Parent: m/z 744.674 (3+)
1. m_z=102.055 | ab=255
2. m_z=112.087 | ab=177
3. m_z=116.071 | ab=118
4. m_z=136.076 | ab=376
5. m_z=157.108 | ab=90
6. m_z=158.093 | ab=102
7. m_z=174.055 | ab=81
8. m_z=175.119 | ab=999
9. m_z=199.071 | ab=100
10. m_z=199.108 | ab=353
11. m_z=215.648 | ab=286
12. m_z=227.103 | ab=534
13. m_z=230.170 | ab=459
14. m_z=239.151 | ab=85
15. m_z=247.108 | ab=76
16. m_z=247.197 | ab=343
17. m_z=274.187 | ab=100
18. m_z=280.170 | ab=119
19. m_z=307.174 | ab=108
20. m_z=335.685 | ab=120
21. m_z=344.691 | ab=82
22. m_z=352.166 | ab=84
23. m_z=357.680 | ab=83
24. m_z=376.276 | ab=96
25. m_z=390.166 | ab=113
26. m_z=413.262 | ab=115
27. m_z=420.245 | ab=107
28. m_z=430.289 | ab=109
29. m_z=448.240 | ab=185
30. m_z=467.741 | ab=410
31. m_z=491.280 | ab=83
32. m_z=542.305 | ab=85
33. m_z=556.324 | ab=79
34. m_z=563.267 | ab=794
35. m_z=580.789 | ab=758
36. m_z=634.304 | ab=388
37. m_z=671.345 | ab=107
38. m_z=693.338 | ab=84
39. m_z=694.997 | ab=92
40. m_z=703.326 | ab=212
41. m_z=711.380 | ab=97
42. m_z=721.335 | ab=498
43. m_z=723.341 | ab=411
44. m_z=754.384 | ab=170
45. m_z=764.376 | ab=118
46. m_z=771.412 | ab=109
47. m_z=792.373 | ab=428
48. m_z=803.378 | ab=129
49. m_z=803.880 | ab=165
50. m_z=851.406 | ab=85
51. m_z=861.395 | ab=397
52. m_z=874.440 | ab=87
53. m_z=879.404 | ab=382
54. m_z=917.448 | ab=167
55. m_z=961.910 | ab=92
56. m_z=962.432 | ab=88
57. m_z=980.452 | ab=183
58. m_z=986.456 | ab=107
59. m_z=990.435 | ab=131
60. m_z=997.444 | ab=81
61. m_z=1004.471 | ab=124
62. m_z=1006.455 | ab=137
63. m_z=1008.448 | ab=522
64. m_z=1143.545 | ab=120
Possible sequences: {"[TMT6plex]-W[Dioxidation]DASASEPEYM[Oxidation]EEVRR": "fair, 65%", "[TMT6plex]-W[Dioxidation]DASASEP[Oxidation]EYMEEVRR": "speculative, 20%"}
The fragments leave the site open.
Organism: Mus musculus
Neutral mass: 2231.000 Da
Peak annotations, assuming the first:
ion	m/z
y1	175.119
y3	430.289
y3^2	215.648
y4^2	280.170
y5^2	344.691
b1	448.240
b2	563.267
b3	634.304
b4	721.335
b5	792.373
b6	879.404
b7	1008.448
y1-H2O	157.108
y1-NH3	158.093
y3-NH3	413.262
y4-NH3	542.305
y5-NH3	671.345
y5-H2O^2	335.685
y6-CH4SO	771.412
b4-H2O	703.326
b6-H2O	861.395
b7-H2O	990.435
a1	420.245
a4	693.338
a5	764.376
a6	851.406
a7	980.452
p-CH4SO^3	723.341
internal-EP-CO	199.108
internal-EP	227.103
internal-PEY	390.166
E immonium	102.055
R-NH3 immonium	112.087
Y immonium	136.076
whole tag	230.170

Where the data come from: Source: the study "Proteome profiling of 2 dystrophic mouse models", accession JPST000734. Sample species: Mus musculus. Sample details: strain: C57BL/6 background; material: tibialis anterior muscle; health: mixed: healthy and Duchenne muscular dystrophy models; time: 16 weeks of age; multiplexed genotypes: wild type, mdx, mdx52 (3 mice each); fraction: IEF fraction 30. The peptides result from digestion with trypsin. Spectra were acquired by HCD fragmentation; the instrument was Q Exactive.